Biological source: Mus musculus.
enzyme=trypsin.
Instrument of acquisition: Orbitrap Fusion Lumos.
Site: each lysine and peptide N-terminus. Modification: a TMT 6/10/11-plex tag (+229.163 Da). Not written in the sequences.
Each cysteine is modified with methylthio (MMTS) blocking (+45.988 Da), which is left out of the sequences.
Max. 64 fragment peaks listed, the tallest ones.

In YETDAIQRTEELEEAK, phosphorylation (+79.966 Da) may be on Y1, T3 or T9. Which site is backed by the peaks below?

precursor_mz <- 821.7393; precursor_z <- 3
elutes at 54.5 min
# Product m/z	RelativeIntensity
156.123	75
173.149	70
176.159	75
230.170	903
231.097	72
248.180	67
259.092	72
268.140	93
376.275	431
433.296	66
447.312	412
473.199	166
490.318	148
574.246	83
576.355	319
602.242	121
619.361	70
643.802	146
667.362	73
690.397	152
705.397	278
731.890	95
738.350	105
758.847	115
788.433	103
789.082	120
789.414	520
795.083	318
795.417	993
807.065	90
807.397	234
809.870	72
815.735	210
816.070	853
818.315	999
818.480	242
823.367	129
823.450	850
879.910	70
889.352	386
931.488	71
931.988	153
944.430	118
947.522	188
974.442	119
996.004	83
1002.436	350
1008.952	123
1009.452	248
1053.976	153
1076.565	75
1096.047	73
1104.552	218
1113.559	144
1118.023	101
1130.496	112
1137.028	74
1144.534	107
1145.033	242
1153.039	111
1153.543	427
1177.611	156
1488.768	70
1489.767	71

The site turns out to be Y1: Y[Phospho]ETDAIQRTEELEEAK. The modification must be on Y1, not on T3, to fit b1 at 473.199, b2 at 602.242 and y15(2+) at 996.004. ion(s): b4 at 818.315, y12(2+) at 823.450 and b5 at 889.352 | fits: Y1 | does not fit: T9.

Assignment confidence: 0.99
Peak annotations: y1 (376.275), y2 (447.312), y3 (576.355), y4 (705.397), y5 (818.480), y6 (947.522), y7 (1076.565), y8 (1177.611), y9(2+) (667.362), y12(2+) (823.450), y14(2+) (931.488), y15(2+) (996.004), b1 (473.199), b2 (602.242), b4 (818.315), b5 (889.352), b6 (1002.436), b7 (1130.496), b8(2+) (643.802), b10(2+) (758.847), b11(2+) (823.367), b12(2+) (879.910), b13(2+) (944.430), b14(2+) (1008.952), a2 (574.246), a6 (974.442), p-98(3+) (789.082), p-18(3+) (815.735), p-17(3+) (816.070), internal-ET (231.097), internal-EE (259.092), cleaved tag (230.170), y14(2+) isotope (931.988), b14(2+) isotope (1009.452)